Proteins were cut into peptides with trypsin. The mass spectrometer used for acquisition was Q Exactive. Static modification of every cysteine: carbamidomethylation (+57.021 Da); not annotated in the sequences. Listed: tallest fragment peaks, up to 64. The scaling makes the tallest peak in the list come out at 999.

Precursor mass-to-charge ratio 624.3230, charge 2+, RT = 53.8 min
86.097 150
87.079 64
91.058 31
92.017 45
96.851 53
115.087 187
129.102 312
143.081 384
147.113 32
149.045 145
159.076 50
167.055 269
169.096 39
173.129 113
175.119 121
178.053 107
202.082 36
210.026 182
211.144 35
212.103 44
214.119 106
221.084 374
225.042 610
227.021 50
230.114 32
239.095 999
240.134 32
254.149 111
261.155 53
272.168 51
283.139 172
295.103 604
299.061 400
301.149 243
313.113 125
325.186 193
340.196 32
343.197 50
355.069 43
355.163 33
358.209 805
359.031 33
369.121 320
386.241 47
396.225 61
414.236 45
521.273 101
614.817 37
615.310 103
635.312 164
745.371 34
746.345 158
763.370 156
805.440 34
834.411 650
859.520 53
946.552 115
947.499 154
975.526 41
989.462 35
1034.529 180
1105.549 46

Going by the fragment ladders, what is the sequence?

The precursor, m/z 624.3230 with charge state 2+, has neutral mass 1246.631 Da.

Series: y; read from: C-terminus; start: water plus a proton (19.018):
y1 147.113: +128.095 = K
y? 261.155: +114.042 = a gap consistent with N, or G + G
y? 358.209: +97.054 = P
y? 521.273: +163.064 = Y
y? 635.312: +114.039 = N
y? 763.370: +128.058 = Q
y? 834.411: +71.041 = A
y? 947.499: +113.088 = L/I
y? 1034.529: +87.030 = S
y? 1105.549: +71.020 = A
From the last y ion up to MH+: 142.09 = a gap consistent with A + A

b series (read from the N-terminus; start 1.007, a proton):
b2 143.081: +142.074 = a gap consistent with A + A
b3 214.119: +71.038 = A
b4 301.149: +87.030 = S
b5 414.236: +113.087 = L/I

The steps fix [142.074 Da]ASLAQNYP[114.042 Da]K, where a mass stands for residues that they leave open. L stands for leucine or isoleucine, which have the same mass.

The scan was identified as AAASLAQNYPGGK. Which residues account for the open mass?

142.074 = AA (calculated 142.074)
114.042 = GG (calculated 114.043)
Calculated mass 1246.631 Da; observed 1246.631 Da.

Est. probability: 0.99
Peaks accounted for: y4 (358.21) | y8 (834.41) | b2 (143.08) | y1-H2O (129.10) | b4 (301.15) | a2 (115.09) | y10 (1034.53) | b4-H2O (283.14) | y6 (635.31) | y7-NH3 (746.35) | y7 (763.37) | y9 (947.50) | Imm-L/I (86.10) | b3 (214.12) | precursor-H2O++ (615.31) | y5 (521.27) | b5-H2O (396.23) | y3 (261.16) | AASL internal (343.20) | a5 (386.24) | y11 (1105.55) | b5 (414.24) | PGG internal (212.10) | AAS internal (230.11) | y4-H2O (340.20) | y1 (147.11)